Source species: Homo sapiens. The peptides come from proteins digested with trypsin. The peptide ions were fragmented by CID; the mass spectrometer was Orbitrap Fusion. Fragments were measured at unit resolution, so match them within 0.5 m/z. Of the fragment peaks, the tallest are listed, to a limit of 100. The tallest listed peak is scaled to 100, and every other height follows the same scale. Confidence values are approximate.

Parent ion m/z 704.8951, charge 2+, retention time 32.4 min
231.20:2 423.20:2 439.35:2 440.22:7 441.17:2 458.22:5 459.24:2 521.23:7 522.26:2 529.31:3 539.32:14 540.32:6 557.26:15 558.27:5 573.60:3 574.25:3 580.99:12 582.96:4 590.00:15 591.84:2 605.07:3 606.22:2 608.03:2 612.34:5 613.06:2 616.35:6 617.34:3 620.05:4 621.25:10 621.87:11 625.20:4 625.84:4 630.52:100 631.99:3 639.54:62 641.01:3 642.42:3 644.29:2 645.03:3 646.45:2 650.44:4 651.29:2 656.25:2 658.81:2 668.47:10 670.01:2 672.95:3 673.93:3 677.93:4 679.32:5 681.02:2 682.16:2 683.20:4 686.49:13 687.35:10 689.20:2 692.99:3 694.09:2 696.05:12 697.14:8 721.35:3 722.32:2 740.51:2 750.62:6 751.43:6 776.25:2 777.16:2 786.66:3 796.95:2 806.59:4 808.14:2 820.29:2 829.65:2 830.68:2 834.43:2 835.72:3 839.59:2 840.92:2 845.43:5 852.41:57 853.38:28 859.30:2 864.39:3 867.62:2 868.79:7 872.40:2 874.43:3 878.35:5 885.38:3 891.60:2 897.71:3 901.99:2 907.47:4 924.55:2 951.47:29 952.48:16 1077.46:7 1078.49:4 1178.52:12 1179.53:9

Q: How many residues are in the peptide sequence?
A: Peptide length = 14 residues.

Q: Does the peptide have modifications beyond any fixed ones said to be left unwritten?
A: No.

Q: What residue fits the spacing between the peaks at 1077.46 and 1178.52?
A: With a residue mass of 101.05, threonine (T) matches the gap of 101.06.

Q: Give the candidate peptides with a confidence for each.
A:
* GITSVVPSHQATVL (very strong)

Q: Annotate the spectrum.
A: b5-H2O = 440.22, b5-H2O isotope = 441.17, b5 = 458.22, b5 isotope = 459.24, a6 = 529.31, b6-H2O or b11^2+ = 539.32, b6 = 557.26, b6 isotope = 558.27, b12^2+ = 590.00, b13-H2O^2+ = 630.52, b13^2+ = 639.54, y6 = 668.47, precursor-H2O^2+ = 696.05, y8-H2O = 834.43, y8 = 852.41, y8 isotope = 853.38, b9 = 878.35, y9 = 951.47, y9 isotope = 952.48, b11 = 1077.46, b11 isotope = 1078.49, b12 = 1178.52, b12 isotope = 1179.53

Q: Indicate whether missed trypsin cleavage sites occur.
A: None.

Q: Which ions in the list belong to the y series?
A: y6, y8 and y9.